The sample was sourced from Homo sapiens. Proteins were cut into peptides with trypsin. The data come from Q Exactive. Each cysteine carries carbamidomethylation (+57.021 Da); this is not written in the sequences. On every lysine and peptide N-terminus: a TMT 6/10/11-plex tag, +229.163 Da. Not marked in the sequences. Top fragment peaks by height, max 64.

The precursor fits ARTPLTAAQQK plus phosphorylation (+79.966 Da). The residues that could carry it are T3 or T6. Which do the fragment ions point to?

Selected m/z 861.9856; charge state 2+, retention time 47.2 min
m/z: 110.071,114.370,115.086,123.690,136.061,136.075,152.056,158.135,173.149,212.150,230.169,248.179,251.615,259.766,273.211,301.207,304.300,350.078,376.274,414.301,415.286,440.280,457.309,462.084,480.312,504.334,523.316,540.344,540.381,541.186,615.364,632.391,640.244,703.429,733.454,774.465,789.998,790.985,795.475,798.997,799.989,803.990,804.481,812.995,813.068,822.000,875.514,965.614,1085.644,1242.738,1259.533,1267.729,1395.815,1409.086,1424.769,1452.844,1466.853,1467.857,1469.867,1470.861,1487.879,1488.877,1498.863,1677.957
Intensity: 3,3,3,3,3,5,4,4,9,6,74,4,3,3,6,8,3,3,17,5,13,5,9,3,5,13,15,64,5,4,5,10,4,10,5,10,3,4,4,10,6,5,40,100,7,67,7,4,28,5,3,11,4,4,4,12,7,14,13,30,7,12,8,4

Site = T3; peptide = ART(+79.97)PLTAAQQK. A modification at T3 accounts for y6 at 875.514 and y8 at 1085.644, whereas one at T6 does not.

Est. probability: 0.99
Peak assignments:
- prec-H3PO4(2+), 812.995
- whole tag, 230.169
- b3-H3PO4, 540.344
- y8, 1085.644
- y1, 376.274
- y2, 504.334
- y5, 774.465
- y3, 632.391
- y4, 703.429
- b2, 457.309
- b1, 301.207
- y6, 875.514
- a1, 273.211
- b2-NH3, 440.280
- y3-NH3, 615.364